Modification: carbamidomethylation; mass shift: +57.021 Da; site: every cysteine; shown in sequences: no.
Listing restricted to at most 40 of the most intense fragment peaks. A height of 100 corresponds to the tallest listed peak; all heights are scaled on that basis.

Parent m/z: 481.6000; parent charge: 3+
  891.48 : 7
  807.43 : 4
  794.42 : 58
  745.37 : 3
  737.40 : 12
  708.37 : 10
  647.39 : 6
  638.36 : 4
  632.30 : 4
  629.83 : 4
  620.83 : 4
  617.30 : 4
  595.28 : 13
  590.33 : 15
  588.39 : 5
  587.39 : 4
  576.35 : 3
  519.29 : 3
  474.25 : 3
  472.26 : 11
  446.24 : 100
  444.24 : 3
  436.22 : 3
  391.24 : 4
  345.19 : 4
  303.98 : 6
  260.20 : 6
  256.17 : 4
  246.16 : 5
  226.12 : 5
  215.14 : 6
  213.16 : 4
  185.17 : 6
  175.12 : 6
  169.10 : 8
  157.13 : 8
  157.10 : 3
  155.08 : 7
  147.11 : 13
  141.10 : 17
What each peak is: 147.11 y1 +K | 260.20 y2 +L | 629.83 y10(2+) | 620.83 y10-18(2+) | 157.13 a2
Best candidate: ALELEN[+0.9840]DRLQLK [doubtful]; alternatively ALELENDRLQ[+0.9840]LK [doubtful]

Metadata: Organism: Bos taurus. The sample: material: testes parenchyma. Digestion: trypsin. Setup: Q Exactive, HCD.